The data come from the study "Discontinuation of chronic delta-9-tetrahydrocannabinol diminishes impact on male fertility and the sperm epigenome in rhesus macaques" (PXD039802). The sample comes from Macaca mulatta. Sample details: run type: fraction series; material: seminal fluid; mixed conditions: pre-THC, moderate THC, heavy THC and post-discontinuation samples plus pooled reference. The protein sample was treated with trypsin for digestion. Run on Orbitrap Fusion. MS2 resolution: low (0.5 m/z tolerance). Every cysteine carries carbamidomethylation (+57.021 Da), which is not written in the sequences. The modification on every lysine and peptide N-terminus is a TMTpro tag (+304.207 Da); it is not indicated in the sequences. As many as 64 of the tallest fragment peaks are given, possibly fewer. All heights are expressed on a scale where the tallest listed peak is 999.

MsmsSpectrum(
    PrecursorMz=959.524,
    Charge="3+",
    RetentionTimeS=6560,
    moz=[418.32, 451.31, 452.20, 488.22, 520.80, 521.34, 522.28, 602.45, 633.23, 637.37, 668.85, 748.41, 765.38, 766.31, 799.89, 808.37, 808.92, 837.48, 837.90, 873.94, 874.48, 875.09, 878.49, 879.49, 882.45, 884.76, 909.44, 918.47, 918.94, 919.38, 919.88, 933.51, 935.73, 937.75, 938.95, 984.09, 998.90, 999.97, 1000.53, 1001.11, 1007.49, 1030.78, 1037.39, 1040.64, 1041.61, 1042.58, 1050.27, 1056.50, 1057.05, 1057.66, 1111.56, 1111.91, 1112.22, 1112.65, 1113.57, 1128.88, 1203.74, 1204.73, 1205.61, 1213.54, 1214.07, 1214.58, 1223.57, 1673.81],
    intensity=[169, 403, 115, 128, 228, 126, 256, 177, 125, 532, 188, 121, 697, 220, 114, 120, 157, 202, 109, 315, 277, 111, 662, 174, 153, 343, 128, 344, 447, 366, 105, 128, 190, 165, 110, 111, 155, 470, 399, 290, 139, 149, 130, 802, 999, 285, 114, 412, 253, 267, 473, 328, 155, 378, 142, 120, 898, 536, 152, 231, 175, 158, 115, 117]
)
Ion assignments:
* 1041.61 = y6
* 1203.74 = b8
* 1040.64 = b7
* 765.38 = y4
* 878.49 = y5
* 1204.73 = b8+i
* 637.37 = y3
* 1111.56 = b17-H2O²⁺
* 999.97 = b15²⁺
* 1056.50 = b16²⁺
* 451.31 = y1
* 1112.65 = y7
* 919.38 = y13²⁺
* 918.47 = b14²⁺
* 873.94 = b13-H2O²⁺
* 1042.58 = y6+i
* 522.28 = y2
* 1213.54 = b19²⁺
* 766.31 = y4+i
* 837.48 = y12²⁺
* 602.45 = b8²⁺
* 879.49 = y5+i
* 418.32 = b1
* 1113.57 = y7+i
* 909.44 = b14-H2O²⁺
* 748.41 = y4-NH3
* 1673.81 = y12
* 452.20 = y1+i
Candidate: LPLQANVYPMTTMAYIQDAK (prob. 99%)
Calculated mass: 2875.5473 Da
Bonds covered: 10 of 19
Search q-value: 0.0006
Order not fixed by the main ion series: P2-V7, P9-M13